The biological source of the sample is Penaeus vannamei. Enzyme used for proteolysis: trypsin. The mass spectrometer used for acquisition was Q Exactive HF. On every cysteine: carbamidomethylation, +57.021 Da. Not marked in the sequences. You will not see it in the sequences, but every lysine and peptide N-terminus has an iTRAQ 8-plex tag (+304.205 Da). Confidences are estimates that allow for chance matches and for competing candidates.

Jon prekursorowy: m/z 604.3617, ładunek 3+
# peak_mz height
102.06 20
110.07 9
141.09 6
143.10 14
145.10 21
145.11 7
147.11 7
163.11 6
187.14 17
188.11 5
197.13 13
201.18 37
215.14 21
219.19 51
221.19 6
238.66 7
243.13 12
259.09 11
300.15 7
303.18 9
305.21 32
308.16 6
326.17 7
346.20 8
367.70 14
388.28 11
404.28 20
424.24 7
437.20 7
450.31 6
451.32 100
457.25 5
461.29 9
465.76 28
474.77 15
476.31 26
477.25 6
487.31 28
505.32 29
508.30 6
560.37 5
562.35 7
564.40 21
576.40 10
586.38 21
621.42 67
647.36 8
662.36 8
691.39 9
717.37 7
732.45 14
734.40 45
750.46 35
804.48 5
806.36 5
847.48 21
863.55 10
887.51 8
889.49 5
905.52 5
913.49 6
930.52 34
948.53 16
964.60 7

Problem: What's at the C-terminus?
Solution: Lysine [K].

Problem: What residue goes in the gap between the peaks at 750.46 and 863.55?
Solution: The peaks are 113.09 apart, matching leucine or isoleucine (L/I) with residue mass 113.08.

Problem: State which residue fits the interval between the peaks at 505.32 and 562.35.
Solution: The gap is 57.03, which matches glycine (G), residue mass 57.02.

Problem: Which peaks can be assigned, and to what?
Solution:
451.32  y1+ +K
750.46  y4+ +TTP
863.55  y5+ +I
964.60  y6+ +T
505.32  b2+ +LS
562.35  b3+ +G
847.48  b5+ +RE
424.24  b5++
948.53  b6+ +T
474.77  b6++
732.45  y4-H2O+
487.31  b2-H2O+
930.52  b6-H2O+
465.76  b6-H2O++
300.15  internal TTP
102.06  immonium E
305.21  cleaved tag

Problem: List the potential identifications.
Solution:
- LSGRETITTPK, probability 0.98

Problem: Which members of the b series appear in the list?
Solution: b2, b3, b5 and b6.

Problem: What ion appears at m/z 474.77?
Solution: m/z 474.77: b6++, the first 6 residues (LSGRET), charge 2+.